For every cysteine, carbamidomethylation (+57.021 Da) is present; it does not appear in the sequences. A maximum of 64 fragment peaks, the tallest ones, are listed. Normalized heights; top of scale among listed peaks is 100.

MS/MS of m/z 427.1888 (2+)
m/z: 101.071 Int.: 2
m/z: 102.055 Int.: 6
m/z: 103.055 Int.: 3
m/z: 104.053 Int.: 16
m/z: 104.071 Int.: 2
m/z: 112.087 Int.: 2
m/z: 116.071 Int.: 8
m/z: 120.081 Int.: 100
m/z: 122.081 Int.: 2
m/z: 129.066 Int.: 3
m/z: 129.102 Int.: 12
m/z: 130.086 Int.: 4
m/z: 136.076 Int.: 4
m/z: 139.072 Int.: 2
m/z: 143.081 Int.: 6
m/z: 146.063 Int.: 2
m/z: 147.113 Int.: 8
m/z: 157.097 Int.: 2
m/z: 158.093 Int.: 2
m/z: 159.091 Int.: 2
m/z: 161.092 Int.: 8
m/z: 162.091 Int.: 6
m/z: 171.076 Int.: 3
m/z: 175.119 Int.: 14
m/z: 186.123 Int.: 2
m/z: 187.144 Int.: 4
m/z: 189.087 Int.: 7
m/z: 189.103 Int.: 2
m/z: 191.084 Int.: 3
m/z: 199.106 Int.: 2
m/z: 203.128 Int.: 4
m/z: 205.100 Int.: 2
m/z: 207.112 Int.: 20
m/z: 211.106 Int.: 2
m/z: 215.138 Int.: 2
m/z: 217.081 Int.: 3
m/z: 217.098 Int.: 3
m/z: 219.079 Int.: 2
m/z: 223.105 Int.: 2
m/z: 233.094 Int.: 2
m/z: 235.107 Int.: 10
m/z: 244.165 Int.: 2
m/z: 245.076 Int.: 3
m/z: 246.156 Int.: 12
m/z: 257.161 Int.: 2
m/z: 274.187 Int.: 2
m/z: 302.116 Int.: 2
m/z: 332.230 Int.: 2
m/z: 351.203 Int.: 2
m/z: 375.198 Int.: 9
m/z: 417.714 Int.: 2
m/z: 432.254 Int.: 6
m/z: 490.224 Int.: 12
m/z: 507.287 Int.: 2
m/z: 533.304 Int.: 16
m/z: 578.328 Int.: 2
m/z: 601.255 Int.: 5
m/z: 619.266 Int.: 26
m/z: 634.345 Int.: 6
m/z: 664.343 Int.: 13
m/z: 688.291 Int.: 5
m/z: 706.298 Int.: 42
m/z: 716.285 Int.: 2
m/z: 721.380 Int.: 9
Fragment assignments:
175.12 y1 +R
246.16 y2 +A
375.20 y3 +E
490.22 y4 +D
619.27 y5 +E
706.30 y6 +S
235.11 b2 +FS
158.09 y1-NH3
601.26 y5-H2O
688.29 y6-H2O
217.10 b2-H2O
207.11 a2
189.09 int(SE-CO)
217.08 int(SE)
245.08 int(ED)
102.06 imm. E
112.09 imm. R-NH3
120.08 imm. F
Leading candidate: FSEDEAR (99%)
Modifications: none | Theoretical neutral mass: 852.3614 Da | Intensity explained: 59% | Bond coverage: 6 of 6 | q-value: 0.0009 | Precursor neutral mass: 852.363 Da | Residues whose order the peaks leave open: none

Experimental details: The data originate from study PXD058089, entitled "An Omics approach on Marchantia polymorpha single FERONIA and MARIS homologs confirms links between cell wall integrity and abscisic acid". Biological source: Marchantia polymorpha. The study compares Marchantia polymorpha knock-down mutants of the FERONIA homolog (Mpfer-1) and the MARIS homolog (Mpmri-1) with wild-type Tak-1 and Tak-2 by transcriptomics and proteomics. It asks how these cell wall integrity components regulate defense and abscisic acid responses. Experimental condition: run type: fraction series; material: thallus with rhizoids; pooled conditions: Tak-1, Tak-2, Mpfer-1, Mpmri-1; extract: strong cation exchange fractionation; fraction: SCX fraction 6. The proteins underwent trypsin digestion. Instrument: Q Exactive Plus; fragmentation: HCD.